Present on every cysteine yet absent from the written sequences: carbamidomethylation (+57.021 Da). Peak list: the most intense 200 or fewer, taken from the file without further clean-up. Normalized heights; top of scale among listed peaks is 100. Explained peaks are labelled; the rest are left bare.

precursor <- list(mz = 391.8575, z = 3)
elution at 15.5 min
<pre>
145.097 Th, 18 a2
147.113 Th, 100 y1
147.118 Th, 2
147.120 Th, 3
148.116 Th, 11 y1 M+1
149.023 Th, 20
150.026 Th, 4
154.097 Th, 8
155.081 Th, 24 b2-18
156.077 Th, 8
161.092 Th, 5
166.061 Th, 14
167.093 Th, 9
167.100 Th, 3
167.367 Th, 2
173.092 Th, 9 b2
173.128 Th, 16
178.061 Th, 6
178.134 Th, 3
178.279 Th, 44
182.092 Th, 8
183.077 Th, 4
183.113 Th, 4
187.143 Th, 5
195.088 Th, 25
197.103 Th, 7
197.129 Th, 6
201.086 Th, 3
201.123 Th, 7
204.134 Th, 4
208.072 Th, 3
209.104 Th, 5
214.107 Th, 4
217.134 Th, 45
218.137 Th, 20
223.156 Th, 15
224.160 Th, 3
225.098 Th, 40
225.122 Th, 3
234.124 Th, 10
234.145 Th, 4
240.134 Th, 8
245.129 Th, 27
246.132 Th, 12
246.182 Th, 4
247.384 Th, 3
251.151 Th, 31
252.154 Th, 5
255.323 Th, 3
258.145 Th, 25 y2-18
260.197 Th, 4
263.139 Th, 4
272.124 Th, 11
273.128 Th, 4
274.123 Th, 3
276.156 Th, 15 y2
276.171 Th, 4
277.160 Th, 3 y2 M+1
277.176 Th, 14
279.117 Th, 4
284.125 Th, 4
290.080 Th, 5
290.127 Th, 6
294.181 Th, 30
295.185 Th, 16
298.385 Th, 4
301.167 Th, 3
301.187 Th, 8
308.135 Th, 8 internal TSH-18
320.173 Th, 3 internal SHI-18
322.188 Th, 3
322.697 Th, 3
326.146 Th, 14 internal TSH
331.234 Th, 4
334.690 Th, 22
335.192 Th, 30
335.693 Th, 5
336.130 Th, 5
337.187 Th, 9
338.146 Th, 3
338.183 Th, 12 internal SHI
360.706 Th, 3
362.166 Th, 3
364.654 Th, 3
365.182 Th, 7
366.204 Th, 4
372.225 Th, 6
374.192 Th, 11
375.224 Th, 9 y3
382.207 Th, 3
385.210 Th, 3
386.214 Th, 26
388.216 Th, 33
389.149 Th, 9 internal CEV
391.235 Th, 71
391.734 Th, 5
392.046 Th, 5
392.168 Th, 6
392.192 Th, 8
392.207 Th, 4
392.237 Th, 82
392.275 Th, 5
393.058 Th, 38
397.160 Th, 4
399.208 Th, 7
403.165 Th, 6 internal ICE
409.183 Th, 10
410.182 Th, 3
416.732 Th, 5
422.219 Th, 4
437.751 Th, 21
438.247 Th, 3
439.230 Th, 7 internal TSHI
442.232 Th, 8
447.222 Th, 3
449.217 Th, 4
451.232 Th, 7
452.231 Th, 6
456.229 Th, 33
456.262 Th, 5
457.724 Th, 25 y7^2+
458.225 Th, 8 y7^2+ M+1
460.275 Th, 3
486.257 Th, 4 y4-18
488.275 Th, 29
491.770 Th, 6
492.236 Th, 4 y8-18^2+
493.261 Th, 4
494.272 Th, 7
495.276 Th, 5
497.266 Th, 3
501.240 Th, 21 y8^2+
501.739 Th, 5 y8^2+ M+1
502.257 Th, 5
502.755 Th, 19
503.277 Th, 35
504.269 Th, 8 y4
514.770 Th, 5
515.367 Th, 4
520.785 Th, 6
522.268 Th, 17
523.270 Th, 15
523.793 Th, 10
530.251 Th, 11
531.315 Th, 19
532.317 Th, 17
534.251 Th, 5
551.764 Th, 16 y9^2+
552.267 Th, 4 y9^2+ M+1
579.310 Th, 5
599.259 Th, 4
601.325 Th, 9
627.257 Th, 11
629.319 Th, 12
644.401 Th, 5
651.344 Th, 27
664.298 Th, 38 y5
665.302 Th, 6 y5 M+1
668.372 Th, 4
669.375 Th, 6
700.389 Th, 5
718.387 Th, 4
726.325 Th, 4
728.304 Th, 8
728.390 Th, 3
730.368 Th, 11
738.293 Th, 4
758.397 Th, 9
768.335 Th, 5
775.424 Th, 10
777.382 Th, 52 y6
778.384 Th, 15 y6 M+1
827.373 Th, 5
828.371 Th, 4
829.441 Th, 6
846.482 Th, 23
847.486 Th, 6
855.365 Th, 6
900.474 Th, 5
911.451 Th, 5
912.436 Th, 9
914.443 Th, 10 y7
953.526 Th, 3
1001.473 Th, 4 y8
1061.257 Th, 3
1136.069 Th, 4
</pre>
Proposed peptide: ATSHICEVEK
P(correct): 99%
Close rivals: none close
Mods: only the fixed ones
Chemical formula: C48H80N14O18S
Calculated monoisotopic mass: 1172.5496 Da
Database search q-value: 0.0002
Order taken from the database: none
Further peaks fit a co-eluting peptide: LHAEAIK [z=2] - b2 251.151, y2 260.197, b3 322.188, y3 331.234, b4 451.232, y4 460.275, b5 522.268, y5 531.315, y6 668.372

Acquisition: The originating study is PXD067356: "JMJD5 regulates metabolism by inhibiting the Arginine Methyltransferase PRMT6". The study's record names Homo sapiens and Mus musculus. Sample details: genotype: JMJD5 catalytically dead mutant. The protease here was trypsin. Fragmentation was carried out by HCD, with Orbitrap Fusion Lumos as the instrument.